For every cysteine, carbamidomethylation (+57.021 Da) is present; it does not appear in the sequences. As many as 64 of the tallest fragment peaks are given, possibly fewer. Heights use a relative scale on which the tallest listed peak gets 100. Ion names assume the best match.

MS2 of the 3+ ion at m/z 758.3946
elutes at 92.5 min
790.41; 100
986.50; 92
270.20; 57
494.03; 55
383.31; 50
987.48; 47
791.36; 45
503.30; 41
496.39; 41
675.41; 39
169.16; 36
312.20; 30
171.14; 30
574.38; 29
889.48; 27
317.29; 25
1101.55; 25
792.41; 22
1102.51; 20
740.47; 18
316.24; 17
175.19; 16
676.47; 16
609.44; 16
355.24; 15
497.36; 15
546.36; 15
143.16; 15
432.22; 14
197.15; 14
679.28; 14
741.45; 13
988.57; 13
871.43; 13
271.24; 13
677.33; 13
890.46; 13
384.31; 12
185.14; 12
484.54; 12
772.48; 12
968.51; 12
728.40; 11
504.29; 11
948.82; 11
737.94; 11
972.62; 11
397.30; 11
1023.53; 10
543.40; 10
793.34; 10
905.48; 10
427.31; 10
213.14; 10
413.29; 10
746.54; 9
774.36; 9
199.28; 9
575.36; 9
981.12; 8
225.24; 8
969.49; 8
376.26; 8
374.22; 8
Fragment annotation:
175.19: y1 +R
317.29: y3 +AA
432.22: y4 +D
503.30: y5 +A
574.38: y6 +A
675.41: y7 +T
790.41: y8 +D
889.48: y9 +V
986.50: y10 +P
494.03: y10++
1101.55: y11 +D
171.14: b2 +AV
270.20: b3 +V
383.31: b4 +I
496.39: b5 +I
609.44: b6 +I
972.62: b9 +M(+15.99)DT
968.51: y10-H2O
143.16: a2
871.43: y9-H2O or b8
384.31: b4 isotope
497.36: b5 isotope
504.29: y5 isotope
575.36: y6 isotope
676.47: y7 isotope
791.36: y8 isotope
890.46: y9 isotope
987.48: y10 isotope
1102.51: y11 isotope
Best hit: AVVIIIM(+15.99)DTSLDPVDTAADAAR (99%)
Modifications: oxidation on M7; Elemental formula: C97H165N25O35S; Share of listed intensity explained: 66%; Backbone bonds with an ion: 16 of 21; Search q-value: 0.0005; Observed mass: 2272.162 Da; Order not shown by the fragments: A1-V2, M7-T9, S10-L11

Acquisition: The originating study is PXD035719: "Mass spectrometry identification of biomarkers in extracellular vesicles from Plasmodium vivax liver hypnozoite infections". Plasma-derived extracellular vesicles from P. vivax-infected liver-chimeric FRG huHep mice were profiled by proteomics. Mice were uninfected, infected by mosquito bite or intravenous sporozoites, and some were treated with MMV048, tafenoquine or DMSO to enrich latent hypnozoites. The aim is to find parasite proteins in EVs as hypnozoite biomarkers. Sample conditions: material: plasma extracellular vesicles. Cleaved with trypsin. Data were collected with HCD fragmentation on Orbitrap Fusion Lumos. Low-resolution MS/MS; allow 0.5 m/z on fragment masses.